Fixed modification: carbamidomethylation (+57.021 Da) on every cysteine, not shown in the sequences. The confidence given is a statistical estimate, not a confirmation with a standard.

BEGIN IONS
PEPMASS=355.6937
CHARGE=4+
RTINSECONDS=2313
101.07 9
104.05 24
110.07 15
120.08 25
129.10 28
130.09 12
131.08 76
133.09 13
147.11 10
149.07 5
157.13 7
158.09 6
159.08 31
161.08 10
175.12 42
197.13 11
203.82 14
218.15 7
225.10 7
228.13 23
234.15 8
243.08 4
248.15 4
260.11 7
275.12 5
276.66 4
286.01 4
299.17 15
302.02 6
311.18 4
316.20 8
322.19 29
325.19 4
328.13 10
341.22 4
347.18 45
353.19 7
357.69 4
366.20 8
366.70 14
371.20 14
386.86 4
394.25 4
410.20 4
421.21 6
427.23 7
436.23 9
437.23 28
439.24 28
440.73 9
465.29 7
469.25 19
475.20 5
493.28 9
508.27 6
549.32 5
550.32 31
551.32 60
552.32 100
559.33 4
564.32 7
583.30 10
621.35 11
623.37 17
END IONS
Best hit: INAQIMQLHHSK, near certain, 99%
Mods: none
Molecular formula: C61H102N20O17S
Monoisotopic mass: 1418.7453 Da
Intensity explained: 24%
Cleavages seen: 10 of 11
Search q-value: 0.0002
Neutral mass: 1418.746 Da
Peptide ends: one end was not made by the enzyme
Ions assigned:
| m/z | ion |
|---|---|
| 129.10 | y1-H2O |
| 104.05 | M immonium |
| 228.13 | b2 |
| 110.07 | H immonium |
| 299.17 | b3 |
| 366.70 | y6-NH3++ |
| 371.20 | y3 |
| 130.09 | y1-NH3 |
| 621.35 | y5 |
| 147.11 | y1 |
| 101.07 | Q immonium |
| 436.23 | y11+++ |
| 440.73 | y7++ |
| 366.20 | y6-H2O++ |
| 234.15 | y2 |
| 427.23 | b4 |
| 353.19 | y3-H2O |
| 508.27 | y4 |
| 410.20 | b4-NH3 |
| 311.18 | y5++ |

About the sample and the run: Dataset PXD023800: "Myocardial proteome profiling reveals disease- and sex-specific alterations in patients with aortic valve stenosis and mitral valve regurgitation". Organism: Homo sapiens. Recorded for this sample: run type: pooled QC; method: Q Exactive HF-X, label-free data-dependent acquisition, unfractionated. The proteins had been digested by trypsin. The spectra were recorded with HCD fragmentation.